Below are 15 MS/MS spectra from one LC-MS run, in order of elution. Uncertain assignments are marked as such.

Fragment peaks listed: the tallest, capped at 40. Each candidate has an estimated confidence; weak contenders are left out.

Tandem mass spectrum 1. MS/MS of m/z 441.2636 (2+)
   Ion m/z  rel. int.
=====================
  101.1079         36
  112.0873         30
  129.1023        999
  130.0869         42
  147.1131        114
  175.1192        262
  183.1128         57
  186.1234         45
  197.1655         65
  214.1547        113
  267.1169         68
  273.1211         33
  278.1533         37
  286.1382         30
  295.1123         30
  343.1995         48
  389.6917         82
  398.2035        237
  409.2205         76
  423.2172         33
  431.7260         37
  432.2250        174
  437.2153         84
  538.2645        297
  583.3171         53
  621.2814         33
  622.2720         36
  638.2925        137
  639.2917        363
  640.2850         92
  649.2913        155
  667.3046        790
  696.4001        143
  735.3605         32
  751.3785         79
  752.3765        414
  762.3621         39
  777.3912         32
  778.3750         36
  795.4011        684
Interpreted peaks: y1 +K (147.1131), y5 (583.3171), y6 +L (696.4001), b2 +GK (186.1234), y1-H2O (129.1023), y1-NH3 (130.0869), K immonium (101.1079)
Top candidate: GKLEGHLK - 55%; alternatively something unlisted - 45%

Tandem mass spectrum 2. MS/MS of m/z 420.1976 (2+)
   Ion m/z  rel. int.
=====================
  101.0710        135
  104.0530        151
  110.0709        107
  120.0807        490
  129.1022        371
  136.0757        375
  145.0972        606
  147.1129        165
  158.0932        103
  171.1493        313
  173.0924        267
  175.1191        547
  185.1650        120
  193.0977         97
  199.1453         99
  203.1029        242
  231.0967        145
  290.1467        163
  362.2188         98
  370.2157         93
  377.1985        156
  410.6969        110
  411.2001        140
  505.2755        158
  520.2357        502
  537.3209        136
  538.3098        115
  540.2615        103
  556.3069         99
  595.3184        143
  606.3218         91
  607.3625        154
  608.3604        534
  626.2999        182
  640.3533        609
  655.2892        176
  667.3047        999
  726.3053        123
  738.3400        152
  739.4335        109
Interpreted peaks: y1 +R (175.1191), y2 +D (290.1467), y4 +TE (520.2357), y5 +F (667.3047), y6 +A (738.3400), b2 +TA (173.0924), y1-NH3 (158.0932), a2 (145.0972), internal TE-CO (203.1029), internal TE (231.0967), F immonium (120.0807)
Top candidate: TAFTEDR - 90%
Chemical formula: C35H54N10O14 | Mass error: -1.7 ppm | From protein: TPR domain protein (Celly_0800, F0RCF5) | Protein's organism: Cellulophaga lytica | Stretches of unproven order: T4-E5

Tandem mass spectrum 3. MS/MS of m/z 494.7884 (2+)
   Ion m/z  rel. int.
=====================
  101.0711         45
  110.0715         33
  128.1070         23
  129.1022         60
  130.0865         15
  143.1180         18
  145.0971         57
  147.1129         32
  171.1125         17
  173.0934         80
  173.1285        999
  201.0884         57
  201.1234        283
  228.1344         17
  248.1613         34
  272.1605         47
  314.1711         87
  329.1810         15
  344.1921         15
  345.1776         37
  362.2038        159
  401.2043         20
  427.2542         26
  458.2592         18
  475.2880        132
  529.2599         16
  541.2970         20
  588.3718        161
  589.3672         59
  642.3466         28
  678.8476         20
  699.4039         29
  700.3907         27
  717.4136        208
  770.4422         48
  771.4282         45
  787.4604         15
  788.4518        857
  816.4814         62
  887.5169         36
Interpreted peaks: y1 +K (147.1129), y2 +T (248.1613), y3 +N (362.2038), y4 +I (475.2880), y5 +I (588.3718), y6 +E (717.4136), y7 +A (788.4518), y8 +V (887.5169), b2 +TV (201.1234), b3 +A (272.1605), b4 +E (401.2043), y1-H2O (129.1022), y1-NH3 (130.0865), y3-H2O (344.1921), y3-NH3 (345.1776), y4-NH3 (458.2592), y6-H2O (699.4039), y6-NH3 (700.3907), y7-H2O (770.4422), y7-NH3 (771.4282), a2 (173.1285), internal VA-CO (143.1180), internal VA (171.1125), internal AE-CO (173.0934), internal AE (201.0884), internal IN (228.1344), internal AEI (314.1711), internal INT (329.1810), internal AEII (427.2542)
Top candidate: TVAEIINTK - 99%
Chemical formula: C43H77N11O15 | Mass error: +2.2 ppm | From protein: TonB-dependent receptor plug (Celly_0153, F0RGG3) | Protein's organism: Cellulophaga lytica | Stretches of unproven order: none

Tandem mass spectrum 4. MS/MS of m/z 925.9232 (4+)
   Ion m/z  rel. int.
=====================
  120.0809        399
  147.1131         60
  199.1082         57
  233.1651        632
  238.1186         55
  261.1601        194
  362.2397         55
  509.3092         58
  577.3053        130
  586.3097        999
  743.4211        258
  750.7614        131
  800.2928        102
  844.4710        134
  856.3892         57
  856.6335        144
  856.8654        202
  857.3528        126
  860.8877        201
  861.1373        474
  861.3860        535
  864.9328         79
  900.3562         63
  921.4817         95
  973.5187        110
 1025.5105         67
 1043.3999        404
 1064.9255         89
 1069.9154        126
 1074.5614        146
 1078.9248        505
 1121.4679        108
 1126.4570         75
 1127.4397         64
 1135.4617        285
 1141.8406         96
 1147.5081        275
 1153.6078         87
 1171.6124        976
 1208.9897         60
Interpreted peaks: no ion series assigned
Top candidate: no peptide assigned

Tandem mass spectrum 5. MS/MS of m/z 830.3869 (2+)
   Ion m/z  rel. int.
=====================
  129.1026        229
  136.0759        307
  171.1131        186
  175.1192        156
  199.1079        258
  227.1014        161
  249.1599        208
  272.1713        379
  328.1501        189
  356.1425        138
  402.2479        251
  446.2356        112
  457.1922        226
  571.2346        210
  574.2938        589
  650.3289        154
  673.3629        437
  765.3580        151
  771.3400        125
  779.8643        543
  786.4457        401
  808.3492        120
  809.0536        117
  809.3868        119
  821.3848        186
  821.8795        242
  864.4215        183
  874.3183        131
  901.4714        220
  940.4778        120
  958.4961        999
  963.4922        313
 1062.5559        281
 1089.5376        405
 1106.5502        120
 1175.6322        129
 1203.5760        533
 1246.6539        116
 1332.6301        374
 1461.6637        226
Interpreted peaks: no ion series assigned
Top candidate: no peptide assigned

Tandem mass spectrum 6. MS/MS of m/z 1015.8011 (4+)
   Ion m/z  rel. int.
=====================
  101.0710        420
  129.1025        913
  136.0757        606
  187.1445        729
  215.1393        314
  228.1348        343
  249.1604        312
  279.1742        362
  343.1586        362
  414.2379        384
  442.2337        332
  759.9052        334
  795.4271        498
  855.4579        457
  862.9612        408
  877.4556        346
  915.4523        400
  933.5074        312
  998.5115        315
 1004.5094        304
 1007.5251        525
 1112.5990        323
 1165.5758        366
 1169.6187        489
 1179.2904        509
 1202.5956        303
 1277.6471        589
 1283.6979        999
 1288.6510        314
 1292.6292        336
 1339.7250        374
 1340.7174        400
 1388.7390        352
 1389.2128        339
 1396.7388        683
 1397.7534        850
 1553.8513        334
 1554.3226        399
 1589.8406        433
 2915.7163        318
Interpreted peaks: y7³⁺ (249.1604), y21²⁺ (1169.6187), y24²⁺ +LNL (1339.7250), y25²⁺ +N (1396.7388), y28²⁺ +NSL (1553.8513), b2 +TL (215.1393), b4 +QA (414.2379), b8 (855.4579), y1-H2O (129.1025), a2 (187.1445), internal NLD (343.1586), internal QALE (442.2337), Q immonium (101.0710)
Top candidate: TLQALEQAVNSLNLNLDNTEDIVHSKQNIVSAQKLAK - 60%; alternatively something unlisted - 40%

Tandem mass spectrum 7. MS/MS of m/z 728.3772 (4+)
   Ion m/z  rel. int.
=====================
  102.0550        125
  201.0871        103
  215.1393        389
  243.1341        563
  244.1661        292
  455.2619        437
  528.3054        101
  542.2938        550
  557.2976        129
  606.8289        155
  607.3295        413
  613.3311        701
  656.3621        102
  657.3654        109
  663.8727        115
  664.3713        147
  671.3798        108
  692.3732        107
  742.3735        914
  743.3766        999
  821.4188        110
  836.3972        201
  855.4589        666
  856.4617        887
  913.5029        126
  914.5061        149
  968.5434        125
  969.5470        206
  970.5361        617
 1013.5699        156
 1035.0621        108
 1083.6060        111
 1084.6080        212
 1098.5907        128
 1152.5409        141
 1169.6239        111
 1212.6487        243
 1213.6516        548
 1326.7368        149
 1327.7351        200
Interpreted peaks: no ion series assigned
Top candidate: not identified
Seems to contain ions of: IETALQKEVAEILEASPNPK (3+), giving b2 (243.1341), y2 (244.1661), y4 (455.2619), b5 (528.3054), y5 (542.2938), y6 (613.3311), b6 (656.3621), y7 (742.3735), y8 (855.4589), b8 (913.5029), y9 (968.5434), b10 (1083.6060), b11 (1212.6487)

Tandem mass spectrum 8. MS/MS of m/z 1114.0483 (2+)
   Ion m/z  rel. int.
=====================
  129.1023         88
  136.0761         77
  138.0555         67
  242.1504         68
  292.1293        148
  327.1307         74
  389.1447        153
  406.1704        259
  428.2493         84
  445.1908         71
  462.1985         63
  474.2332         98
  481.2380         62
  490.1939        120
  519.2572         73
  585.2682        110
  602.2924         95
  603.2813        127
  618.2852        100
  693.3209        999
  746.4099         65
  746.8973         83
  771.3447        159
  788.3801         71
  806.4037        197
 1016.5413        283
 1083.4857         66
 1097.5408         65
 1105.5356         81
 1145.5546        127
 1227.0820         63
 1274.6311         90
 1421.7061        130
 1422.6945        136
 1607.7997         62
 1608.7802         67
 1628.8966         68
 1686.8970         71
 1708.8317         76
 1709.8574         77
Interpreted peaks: y5 (519.2572), b7 (771.3447), b14 (1607.7997), b15 +T (1708.8317), y6-H2O (602.2924), y6-NH3 (603.2813), prec-NH3²⁺ (1105.5356), Y immonium (136.0761)
Top candidate: LADNEDIKEFYLGVTASGER - 45%; alternatively something unlisted - 55%

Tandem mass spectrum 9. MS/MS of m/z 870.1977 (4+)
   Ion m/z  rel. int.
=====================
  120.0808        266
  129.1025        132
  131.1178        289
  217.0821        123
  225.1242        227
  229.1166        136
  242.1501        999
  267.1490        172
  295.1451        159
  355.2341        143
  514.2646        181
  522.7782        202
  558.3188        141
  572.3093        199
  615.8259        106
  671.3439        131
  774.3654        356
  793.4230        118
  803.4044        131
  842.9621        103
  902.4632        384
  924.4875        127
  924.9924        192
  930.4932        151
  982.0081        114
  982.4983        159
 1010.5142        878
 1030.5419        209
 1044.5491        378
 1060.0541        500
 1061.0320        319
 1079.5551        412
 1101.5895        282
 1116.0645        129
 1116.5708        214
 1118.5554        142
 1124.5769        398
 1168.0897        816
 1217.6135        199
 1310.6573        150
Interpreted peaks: no ion series assigned
Top candidate: none found

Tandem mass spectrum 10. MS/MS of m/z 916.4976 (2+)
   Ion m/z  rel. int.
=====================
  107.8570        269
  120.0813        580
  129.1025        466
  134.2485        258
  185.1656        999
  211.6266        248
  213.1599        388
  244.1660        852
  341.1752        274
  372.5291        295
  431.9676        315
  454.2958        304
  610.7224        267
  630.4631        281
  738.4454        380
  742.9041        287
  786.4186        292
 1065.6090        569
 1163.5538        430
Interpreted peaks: no ion series assigned
Top candidate: unknown

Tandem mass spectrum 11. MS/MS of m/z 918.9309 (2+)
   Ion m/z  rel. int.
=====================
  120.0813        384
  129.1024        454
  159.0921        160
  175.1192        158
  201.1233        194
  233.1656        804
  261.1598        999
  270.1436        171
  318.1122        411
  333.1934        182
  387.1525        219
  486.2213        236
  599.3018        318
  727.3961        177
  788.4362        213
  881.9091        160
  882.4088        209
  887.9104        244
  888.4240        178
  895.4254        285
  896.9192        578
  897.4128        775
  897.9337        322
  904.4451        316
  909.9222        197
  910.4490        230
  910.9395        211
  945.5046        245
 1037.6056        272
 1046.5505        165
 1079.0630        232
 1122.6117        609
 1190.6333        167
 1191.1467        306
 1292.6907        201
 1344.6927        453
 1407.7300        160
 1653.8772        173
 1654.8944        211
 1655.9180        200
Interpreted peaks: no ion series assigned
Top candidate: no reliable match

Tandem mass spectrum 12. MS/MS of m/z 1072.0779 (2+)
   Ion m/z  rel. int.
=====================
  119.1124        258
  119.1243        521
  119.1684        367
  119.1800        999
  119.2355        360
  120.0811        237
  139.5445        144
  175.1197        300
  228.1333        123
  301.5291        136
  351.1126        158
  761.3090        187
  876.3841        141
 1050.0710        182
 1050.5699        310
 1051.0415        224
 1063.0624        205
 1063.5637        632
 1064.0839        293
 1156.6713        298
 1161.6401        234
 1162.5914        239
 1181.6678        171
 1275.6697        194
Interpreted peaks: no ion series assigned
Top candidate: unknown

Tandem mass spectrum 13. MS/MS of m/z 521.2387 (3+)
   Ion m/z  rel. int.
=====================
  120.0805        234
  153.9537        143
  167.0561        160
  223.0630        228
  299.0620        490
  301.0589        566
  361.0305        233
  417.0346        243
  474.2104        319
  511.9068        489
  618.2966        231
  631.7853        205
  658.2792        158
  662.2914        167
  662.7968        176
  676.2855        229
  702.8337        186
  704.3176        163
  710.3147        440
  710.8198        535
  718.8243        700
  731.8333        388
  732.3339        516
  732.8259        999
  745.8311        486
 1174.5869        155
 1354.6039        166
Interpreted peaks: no ion series assigned
Top candidate: none found

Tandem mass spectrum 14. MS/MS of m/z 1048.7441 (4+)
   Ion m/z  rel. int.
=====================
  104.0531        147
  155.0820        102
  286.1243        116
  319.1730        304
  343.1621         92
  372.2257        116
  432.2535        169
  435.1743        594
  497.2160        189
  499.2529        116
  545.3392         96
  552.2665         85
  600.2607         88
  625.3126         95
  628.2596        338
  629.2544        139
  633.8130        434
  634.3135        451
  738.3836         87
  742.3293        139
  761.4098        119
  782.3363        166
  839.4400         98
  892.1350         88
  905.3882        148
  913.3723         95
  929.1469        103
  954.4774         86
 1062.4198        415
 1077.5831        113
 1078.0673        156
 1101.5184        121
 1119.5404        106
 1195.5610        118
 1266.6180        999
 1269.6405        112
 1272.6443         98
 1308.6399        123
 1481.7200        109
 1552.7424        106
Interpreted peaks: no ion series assigned
Top candidate: unassigned

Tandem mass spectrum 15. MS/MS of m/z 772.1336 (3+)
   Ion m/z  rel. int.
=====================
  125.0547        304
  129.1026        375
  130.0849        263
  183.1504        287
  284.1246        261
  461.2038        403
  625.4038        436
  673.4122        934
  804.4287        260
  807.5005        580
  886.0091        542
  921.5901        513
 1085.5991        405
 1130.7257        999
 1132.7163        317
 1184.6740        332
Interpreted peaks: y7 (807.5005), y10 +PII (1130.7257), b6 (625.4038), b10 (1085.5991), b11 +V (1184.6740), y1-H2O (129.1026), y1-NH3 (130.0849), internal PFTD (461.2038)
Top candidate: IKQAIAPFTDVPIIFISVLTK - 60%; alternatively something unlisted - 40%

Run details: Organisms in this study: Cellulophaga lytica and Pseudosulfitobacter pseudonitzschiae. Conditions of this sample: material: cells from agar colonies; medium: RMAR agar (1.2% agar). Enzyme used for proteolysis: trypsin. These are HCD spectra acquired on Orbitrap Exploris 480.